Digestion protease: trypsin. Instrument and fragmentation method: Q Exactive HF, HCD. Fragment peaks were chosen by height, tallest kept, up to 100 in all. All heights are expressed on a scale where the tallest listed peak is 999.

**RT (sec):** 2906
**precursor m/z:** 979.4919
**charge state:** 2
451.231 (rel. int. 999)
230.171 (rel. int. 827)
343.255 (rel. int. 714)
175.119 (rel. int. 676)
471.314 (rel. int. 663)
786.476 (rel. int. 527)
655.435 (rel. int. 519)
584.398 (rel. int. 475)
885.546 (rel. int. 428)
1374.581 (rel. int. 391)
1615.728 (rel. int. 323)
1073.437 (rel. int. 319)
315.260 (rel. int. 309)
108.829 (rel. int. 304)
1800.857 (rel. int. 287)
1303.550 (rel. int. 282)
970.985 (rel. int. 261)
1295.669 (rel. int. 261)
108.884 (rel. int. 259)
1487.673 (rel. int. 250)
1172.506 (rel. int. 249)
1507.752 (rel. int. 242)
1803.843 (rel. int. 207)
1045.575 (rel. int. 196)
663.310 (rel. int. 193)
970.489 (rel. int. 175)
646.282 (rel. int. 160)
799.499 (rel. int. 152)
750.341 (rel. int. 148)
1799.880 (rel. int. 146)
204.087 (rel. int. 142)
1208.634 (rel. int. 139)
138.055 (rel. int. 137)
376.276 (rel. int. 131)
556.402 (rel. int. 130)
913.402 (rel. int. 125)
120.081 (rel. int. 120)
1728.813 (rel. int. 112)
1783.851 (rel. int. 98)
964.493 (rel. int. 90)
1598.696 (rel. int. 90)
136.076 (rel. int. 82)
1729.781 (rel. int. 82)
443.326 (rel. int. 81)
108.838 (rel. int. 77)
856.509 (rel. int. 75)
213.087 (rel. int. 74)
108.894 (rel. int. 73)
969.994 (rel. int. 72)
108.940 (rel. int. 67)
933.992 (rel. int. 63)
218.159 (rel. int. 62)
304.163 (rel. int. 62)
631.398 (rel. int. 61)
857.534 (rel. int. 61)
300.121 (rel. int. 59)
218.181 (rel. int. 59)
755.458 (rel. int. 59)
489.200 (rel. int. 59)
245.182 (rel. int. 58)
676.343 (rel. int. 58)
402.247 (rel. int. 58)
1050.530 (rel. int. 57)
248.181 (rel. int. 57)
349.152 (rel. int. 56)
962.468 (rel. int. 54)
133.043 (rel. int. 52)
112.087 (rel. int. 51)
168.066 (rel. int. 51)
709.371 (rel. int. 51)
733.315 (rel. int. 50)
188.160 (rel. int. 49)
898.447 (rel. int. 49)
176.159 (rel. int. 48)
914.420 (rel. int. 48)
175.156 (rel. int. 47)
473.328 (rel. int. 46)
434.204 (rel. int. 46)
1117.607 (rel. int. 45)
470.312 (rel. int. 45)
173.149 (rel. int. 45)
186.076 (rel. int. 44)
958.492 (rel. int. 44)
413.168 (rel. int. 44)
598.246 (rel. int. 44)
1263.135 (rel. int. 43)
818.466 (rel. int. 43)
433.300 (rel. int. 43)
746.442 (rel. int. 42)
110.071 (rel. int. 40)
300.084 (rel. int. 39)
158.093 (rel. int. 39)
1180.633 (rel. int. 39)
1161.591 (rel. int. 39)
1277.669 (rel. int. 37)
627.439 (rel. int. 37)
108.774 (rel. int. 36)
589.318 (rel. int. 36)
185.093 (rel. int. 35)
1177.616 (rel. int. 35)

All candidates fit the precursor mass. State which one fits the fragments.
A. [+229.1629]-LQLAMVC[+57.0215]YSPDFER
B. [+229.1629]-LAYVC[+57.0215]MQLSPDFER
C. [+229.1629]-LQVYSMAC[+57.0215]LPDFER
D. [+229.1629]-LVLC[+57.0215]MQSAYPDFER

Answer: A

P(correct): 0.99
Fragment ions:
- 112.087: immonium R-NH3
- 120.081: immonium F
- 133.043: immonium C(cam)
- 136.076: immonium Y
- 158.093: y1-NH3
- 175.119: y1
- 185.093: int SP
- 213.087: int PD
- 230.171: intact tag
- 300.121: int SPD
- 304.163: y2
- 315.260: a1
- 343.255: b1
- 434.204: y3-NH3
- 451.231: y3
- 471.314: b2
- 489.200: int PDFE
- 556.402: a3
- 584.398: b3
- 627.439: a4
- 646.282: y5-NH3
- 655.435: b4
- 663.310: y5
- 733.315: y6-NH3
- 750.341: y6
- 786.476: b5
- 885.546: b6
- 913.402: y7
- 970.489: p-H2O++
- 970.985: p-NH3++
- 1045.575: b7
- 1073.437: y8
- 1172.506: y9
- 1208.634: b8
- 1277.669: b9-H2O
- 1295.669: b9
- 1303.550: y10
- 1374.581: y11
- 1487.673: y12
- 1507.752: b11
- 1598.696: y13-NH3
- 1615.728: y13
- 1783.851: b13